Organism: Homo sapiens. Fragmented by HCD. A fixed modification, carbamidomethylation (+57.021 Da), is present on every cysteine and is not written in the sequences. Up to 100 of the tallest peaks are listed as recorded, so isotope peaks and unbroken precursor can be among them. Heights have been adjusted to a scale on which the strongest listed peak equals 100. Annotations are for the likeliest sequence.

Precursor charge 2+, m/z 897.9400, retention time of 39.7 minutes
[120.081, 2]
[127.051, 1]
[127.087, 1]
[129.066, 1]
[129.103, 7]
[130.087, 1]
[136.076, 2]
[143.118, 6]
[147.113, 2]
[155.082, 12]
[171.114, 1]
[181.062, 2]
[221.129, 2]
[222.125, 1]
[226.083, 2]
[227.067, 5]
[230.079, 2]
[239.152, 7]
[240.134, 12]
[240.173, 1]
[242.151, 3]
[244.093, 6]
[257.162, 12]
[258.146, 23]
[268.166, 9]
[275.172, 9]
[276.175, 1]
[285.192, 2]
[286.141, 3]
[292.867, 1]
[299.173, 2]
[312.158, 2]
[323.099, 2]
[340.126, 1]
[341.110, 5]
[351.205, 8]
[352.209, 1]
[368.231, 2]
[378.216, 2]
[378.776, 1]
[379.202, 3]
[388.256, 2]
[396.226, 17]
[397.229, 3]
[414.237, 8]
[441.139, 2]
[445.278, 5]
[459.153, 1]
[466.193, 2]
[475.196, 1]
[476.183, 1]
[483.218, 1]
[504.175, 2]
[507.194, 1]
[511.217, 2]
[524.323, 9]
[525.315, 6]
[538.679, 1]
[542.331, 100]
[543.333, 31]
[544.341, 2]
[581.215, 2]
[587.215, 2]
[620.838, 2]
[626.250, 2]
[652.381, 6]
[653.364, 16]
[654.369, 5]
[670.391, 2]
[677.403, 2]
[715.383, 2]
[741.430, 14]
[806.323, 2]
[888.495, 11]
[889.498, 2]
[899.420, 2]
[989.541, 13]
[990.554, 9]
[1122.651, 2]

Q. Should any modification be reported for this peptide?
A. The answer is no.

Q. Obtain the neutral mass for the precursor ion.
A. (m/z − 1.00728) × 2 = 1793.865 Da.

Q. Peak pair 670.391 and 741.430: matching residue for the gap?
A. The residue matching the gap of 71.039 is alanine (A), residue mass 71.037.

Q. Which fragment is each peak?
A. y1 (147.113), y2 (275.172), y3 (388.256), y4 (445.278), y5 (542.331), y6 (670.391), y7 (741.430), y8 (888.495), y9 (989.541), b3 (286.141), y1-H2O (129.103), y1-NH3 (130.087), y2-H2O (257.162), y6-NH3 (653.364), b5-H2O (511.217), a3 (258.146), int(PG-CO) (127.087), int(GI-CO) (143.118), int(PG) (155.082), int(GI) (171.114), int(DN) (230.079), int(IQ) (242.151), int(QD) (244.093), int(PGI) (268.166), int(GIQ) (299.173), int(QPGI) (396.226), F immonium (120.081), Y immonium (136.076), y2 M+1 (276.175), int(QPGI) M+1 (397.229), y5 M+1 (543.333), y5 M+2 (544.341), y6-NH3 M+1 (654.369), y8 M+1 (889.498)

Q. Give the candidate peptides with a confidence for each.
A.
* DGIQDNYTFAQPGIQK 99%

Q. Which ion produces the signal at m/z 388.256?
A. The identity of the m/z 388.256 peak is y3: the last 3 residues (IQK), charge 1+.

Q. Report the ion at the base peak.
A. m/z 542.331 is labelled y5, which refers to the last 5 residues (PGIQK), charge 1+.